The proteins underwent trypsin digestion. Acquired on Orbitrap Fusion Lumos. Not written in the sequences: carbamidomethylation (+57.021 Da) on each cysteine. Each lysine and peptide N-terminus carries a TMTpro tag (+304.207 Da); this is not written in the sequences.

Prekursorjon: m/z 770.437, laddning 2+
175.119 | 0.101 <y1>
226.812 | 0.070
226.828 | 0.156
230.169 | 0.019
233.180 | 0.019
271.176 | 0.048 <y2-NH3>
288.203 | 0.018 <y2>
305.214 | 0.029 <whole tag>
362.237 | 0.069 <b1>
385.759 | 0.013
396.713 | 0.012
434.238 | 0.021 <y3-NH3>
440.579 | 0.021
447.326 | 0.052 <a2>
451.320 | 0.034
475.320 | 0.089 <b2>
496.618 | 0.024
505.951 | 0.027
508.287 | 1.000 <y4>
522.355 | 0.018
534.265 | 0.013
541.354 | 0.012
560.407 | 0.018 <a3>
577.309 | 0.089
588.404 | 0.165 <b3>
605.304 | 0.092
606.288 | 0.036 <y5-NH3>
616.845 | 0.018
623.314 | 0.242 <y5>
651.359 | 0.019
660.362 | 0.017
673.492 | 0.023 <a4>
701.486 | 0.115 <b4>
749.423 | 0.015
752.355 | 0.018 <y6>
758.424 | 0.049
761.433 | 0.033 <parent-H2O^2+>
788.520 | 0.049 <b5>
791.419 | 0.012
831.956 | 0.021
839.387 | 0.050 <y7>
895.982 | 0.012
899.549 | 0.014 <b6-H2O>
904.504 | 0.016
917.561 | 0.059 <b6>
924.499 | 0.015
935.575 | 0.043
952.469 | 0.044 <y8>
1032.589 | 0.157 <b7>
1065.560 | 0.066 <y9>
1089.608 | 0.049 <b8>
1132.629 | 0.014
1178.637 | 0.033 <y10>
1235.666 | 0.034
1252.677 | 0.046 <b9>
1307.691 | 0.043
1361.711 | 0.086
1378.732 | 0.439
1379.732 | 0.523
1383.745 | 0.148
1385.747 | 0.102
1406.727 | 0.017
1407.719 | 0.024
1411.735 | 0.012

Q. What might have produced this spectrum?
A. GLLLSEN(+0.98)GYLR (confidence 99%)

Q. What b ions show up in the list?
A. b1, b2, b3, b4, b5, b6, b7, b8 and b9.

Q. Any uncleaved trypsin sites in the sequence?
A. Zero missed sites.

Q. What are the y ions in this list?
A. y1, y2, y4, y5, y6, y7, y8, y9 and y10.

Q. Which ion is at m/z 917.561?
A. The annotation at m/z 917.561 is b6, which stands for the first 6 residues (GLLLSE), charge 1+.